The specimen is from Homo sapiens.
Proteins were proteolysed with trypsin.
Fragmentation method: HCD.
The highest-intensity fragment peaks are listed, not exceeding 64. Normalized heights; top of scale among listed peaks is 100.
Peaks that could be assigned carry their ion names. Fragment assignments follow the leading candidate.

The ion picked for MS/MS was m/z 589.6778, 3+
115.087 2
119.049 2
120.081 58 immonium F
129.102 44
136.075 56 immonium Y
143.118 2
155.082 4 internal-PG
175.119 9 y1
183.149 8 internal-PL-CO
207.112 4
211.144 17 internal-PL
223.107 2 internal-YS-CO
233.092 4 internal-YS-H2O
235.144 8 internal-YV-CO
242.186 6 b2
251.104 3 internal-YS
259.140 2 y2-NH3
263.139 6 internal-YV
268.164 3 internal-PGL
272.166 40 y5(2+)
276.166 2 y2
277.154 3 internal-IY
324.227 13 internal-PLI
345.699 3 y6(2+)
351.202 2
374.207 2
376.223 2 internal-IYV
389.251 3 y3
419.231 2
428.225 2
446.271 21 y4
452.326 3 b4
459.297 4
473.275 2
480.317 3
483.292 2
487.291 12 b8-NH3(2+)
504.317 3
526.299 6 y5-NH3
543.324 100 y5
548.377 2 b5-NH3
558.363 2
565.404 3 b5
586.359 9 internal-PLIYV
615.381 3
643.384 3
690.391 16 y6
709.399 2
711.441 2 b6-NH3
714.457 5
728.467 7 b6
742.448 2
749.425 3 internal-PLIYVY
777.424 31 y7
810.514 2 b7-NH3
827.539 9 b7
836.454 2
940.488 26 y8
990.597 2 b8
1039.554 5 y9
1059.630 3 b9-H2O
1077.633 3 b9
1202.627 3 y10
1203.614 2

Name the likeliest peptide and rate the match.
LKPLIYVYSFPGLTR
Confidence: 98%
Lower-ranked matches: n/a

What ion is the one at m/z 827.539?
For m/z 827.539, the assignment is b7: the first 7 residues (LKPLIYV), charge 1+.

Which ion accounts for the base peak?
At m/z 543.324 the ion is y5, which denotes the last 5 residues (PGLTR), charge 1+.

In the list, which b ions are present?
b2, b4, b5, b6, b7, b8 and b9.

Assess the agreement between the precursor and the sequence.
Expected m/z 589.6783; deviation -0.9 ppm.